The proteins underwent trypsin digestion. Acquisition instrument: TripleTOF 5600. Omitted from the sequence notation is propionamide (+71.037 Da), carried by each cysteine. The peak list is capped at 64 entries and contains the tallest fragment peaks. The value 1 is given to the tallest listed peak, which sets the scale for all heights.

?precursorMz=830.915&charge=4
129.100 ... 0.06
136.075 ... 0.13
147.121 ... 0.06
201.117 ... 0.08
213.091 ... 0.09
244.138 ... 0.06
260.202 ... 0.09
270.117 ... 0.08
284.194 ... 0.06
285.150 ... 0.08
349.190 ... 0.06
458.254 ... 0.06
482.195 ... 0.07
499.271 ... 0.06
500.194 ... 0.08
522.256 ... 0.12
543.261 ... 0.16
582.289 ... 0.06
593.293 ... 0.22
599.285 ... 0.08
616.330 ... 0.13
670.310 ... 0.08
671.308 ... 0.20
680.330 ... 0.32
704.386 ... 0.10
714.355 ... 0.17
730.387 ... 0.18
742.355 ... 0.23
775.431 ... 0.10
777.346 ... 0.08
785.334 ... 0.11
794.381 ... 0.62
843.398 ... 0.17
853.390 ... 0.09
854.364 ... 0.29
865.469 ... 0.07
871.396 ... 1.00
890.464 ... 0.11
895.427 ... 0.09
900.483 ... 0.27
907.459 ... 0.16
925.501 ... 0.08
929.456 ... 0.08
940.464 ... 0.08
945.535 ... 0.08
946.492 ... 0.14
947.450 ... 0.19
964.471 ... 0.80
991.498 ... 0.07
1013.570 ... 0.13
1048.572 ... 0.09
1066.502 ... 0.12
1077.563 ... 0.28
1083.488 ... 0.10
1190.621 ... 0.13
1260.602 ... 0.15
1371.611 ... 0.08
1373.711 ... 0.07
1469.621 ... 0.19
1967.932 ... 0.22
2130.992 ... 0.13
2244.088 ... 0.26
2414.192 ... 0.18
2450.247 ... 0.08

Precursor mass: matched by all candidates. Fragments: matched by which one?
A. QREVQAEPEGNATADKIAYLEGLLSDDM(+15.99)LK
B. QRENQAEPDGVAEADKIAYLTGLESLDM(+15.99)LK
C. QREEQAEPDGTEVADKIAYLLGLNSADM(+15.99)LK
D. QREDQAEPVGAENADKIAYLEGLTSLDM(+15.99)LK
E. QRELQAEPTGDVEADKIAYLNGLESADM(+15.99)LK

Choice C, QREEQAEPDGTEVADKIAYLLGLNSADM(+15.99)LK. The b and y ions that match come to 1 for A, 1 for B, 18 for C, 1 for D and 3 for E.

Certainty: 0.99
Peak annotations:
immonium Y	136.075
y4+	522.256
b4+	543.261
y5+	593.293
y6-CH4SO+	616.330
b5+	671.308
y6+	680.330
a6+	714.355
b6+	742.355
y7-NH3+	777.346
y7+	794.381
a7+	843.398
b7-H2O+	853.390
b7-NH3+	854.364
b7+	871.396
y9-CH4SO+	900.483
y8+	907.459
y9-NH3+	947.450
y9+	964.471
y10-CH4SO+	1013.570
y10+	1077.563
b9+	1083.488
b13+	1469.621
b18+	1967.932
b19+	2130.992
b20+	2244.088
b22+	2414.192
y23+	2450.247